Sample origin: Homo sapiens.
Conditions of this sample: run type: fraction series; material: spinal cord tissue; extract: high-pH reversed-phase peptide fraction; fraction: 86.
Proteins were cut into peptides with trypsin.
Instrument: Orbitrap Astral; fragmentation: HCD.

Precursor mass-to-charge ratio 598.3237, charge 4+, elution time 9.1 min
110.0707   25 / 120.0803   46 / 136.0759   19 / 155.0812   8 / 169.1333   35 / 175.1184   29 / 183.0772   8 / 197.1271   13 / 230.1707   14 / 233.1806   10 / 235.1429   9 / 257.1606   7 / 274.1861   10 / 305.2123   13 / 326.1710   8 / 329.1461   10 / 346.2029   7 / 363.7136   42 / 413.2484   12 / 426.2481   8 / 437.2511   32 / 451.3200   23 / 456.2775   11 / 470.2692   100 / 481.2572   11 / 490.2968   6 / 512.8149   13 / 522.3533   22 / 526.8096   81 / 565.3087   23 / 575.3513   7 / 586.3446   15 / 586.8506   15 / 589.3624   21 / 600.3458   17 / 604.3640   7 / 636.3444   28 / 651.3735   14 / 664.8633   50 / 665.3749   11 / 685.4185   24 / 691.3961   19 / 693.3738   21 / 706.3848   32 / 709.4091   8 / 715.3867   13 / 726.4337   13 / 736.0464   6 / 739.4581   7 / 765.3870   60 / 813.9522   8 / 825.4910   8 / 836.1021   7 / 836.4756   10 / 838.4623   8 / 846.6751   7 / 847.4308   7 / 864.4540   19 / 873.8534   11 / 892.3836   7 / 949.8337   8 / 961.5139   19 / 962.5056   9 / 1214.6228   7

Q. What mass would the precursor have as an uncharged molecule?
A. 2389.266 Da, the result of (m/z minus 1.00728) times 4.

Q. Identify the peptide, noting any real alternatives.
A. [+304.2071]-NAVHVNLFETPVEAQYVR - 0.99

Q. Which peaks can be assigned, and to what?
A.
imm H 110.07
imm F 120.08
imm Y 136.08
int(PV-28) 169.13
y1 175.12
int(PV) 197.13
y2-17 257.16
y2 274.19
intact tag 305.21
int(PVE) 326.17
int(EAQ) 329.15
b4^2+ 363.71
b5^2+ 413.25
y3 437.25
b6^2+ 470.27
y8^2+ 481.26
b2 490.30
b7^2+ 526.81
y4 565.31
b3 589.36
b8^2+ 600.35
y5 636.34
b9^2+ 664.86
b10-18^2+ 706.38
b10^2+ 715.39
y6 765.39
b5 825.49
y7-17 847.43
y7 864.45
y8 961.51

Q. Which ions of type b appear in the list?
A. b2, b3, b4, b5, b6, b7, b8, b9 and b10.

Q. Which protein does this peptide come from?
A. Lactadherin (MFGE8, Q08431), residues 189 to 206.

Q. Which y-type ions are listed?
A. y1, y2, y3, y4, y5, y6, y7 and y8.